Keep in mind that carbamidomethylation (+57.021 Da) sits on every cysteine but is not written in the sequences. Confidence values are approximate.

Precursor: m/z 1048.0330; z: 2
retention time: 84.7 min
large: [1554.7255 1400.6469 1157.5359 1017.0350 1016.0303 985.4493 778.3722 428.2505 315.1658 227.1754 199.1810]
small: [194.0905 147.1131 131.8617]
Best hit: LIINSPGGSVTAGMGIYDAMK
Conf.: 90%
PTMs: none; Formula: C91H151N23O29S2; Calculated monoisotopic mass: 2094.0489 Da; Intensity explained: 68%; Backbone bonds with an ion: 6 of 20; Taxon: Solanum lycopersicum; Precursor neutral mass: 2094.051 Da
Explained peaks:
m/z 147.1131: y1+
m/z 199.1810: a2+
m/z 227.1754: b2+
m/z 315.1658: int. INS
m/z 428.2505: int. IINS
m/z 985.4493: y9+
m/z 1157.5359: y11+
m/z 1400.6469: y14+
m/z 1554.7255: y16+

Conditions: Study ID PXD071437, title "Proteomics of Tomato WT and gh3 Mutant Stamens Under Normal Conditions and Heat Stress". Material from Solanum lycopersicum was analysed. Stamens ground, lysed in SDT buffer, FASP tryptic digestion, nano-UPLC coupled to Q Exactive Plus orbitrap mass spectrometer. Conditions of this sample: strain: Micro-Tom; material: stamens from 10 mm floral buds. The protein sample was treated with trypsin for digestion.